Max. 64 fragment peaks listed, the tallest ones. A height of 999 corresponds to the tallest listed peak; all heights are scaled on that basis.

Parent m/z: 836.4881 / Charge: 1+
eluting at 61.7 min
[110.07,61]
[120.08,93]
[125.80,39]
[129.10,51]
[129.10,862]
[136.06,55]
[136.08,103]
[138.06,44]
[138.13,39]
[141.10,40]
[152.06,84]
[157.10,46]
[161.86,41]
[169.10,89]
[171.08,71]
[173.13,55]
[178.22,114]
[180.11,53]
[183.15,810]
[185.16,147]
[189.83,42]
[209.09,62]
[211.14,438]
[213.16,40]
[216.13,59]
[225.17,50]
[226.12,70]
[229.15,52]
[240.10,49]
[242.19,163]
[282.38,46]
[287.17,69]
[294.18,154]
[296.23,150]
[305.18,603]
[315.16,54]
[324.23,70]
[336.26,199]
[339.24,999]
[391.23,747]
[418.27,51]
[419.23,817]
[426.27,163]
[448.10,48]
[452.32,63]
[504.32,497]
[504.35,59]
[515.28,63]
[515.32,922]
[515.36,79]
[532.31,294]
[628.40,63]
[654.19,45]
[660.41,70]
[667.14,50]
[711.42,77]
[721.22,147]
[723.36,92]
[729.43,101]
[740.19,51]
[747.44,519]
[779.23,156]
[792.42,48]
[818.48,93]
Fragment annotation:
- 305.18: y3 +KSA
- 418.27: y4 +L
- 515.32: y5 +P
- 628.40: y6 +I
- 209.09: b2 +[Gln->pyro-Glu]-QP
- 419.23: b4 +IP
- 532.31: b5 +L
- 660.41: b6 +K
- 747.44: b7 +S
- 287.17: y3-H2O
- 729.43: b7-H2O
- 294.18: a3
- 391.23: a4
- 504.32: a5
- 818.48: precursor-H2O
- 324.23: internal-IPL
- 339.24: internal-PLK
- 426.27: internal-PLKS
- 452.32: internal-IPLK
Interpretation: [Gln->pyro-Glu]-QPIPLKSA, near certain
Molecular formula: C39H65N9O11
Error: +0.6 ppm
Intensity explained: 55%
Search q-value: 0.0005
Species: Homo sapiens
Observed mass: 835.481 Da
Residues whose order the peaks leave open: Q1-P2

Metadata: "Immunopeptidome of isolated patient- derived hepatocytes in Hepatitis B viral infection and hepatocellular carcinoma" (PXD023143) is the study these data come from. Sample origin: Homo sapiens. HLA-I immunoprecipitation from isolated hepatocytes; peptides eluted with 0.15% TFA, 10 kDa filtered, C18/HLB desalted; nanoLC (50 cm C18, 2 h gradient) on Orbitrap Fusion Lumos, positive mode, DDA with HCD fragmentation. Sample details: extract: HLA-I bound peptides (immunoprecipitation). Note that the peptides were measured with no protease digestion. Instrument: Orbitrap Fusion Lumos (fragmentation by HCD).